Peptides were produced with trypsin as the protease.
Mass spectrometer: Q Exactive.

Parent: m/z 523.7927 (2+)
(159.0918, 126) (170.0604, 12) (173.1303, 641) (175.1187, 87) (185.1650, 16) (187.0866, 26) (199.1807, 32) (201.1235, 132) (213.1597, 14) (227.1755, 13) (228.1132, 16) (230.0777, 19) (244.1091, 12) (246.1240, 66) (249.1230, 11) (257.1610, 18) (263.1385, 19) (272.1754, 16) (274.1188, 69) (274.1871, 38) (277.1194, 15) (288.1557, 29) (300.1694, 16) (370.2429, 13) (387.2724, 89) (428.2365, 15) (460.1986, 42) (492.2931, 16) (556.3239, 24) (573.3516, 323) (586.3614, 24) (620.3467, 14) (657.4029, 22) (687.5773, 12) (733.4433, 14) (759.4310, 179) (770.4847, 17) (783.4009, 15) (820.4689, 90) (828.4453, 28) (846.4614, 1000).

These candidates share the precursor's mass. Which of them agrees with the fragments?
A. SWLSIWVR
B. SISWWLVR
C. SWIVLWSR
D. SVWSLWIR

Answer: B
The b and y ions that match come to 4 for A, 8 for B, 2 for C and 1 for D.

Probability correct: 0.99
Peaks accounted for:
- 159.0918: W immonium
- 173.1303: a2
- 175.1187: y1
- 185.1650: int LV-CO
- 201.1235: b2
- 213.1597: int LV
- 246.1240: int SW-CO
- 257.1610: y2-NH3
- 272.1754: int WL-CO
- 274.1188: int SW
- 274.1871: y2
- 288.1557: b3
- 300.1694: int WL
- 370.2429: y3-NH3
- 387.2724: y3
- 460.1986: int SWW
- 556.3239: y4-NH3
- 573.3516: y4
- 759.4310: y5
- 828.4453: y6-H2O
- 846.4614: y6